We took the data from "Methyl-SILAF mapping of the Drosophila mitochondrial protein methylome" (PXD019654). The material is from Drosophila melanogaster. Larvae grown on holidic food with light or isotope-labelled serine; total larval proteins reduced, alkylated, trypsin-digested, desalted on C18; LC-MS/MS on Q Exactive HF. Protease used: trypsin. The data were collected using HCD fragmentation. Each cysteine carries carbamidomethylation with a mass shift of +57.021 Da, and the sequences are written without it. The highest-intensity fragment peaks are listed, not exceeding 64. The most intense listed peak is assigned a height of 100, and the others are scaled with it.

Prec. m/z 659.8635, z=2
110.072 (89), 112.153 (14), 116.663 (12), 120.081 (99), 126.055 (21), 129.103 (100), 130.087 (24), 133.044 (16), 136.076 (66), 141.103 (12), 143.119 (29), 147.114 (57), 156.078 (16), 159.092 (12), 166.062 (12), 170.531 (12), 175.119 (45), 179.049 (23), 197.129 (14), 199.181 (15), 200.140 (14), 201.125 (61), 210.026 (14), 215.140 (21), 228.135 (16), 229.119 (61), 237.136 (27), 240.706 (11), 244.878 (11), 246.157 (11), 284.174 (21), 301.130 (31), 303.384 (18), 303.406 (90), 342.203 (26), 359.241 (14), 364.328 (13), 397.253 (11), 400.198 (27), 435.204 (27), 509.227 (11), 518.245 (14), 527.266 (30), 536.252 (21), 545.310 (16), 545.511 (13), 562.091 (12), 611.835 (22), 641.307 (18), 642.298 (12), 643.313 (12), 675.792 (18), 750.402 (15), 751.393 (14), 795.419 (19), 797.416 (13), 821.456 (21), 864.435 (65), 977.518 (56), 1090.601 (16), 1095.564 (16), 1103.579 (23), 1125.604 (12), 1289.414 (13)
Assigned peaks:
175.119: y1
246.157: y2
864.435: y7
977.518: y8
1090.601: y9
229.119: b2
342.203: b3
201.125: a2
136.076: immonium Y
Proposed sequence: DLIINNYQVAR 0.99
Modifications: none; Molecular formula: C58H95N17O18; Monoisotopic mass: 1317.7041 Da; Precursor mass error: +6.3 ppm; Explained intensity: 24%; Cleavages seen: 5 of 10; Protein match: Multiple inositol polyphosphate phosphatase 1 (Mipp1, Q9VV72); Position in protein: 88-98; Neutral mass: 1317.712 Da; Residues the ladder does not order: D1-L2, N5-V9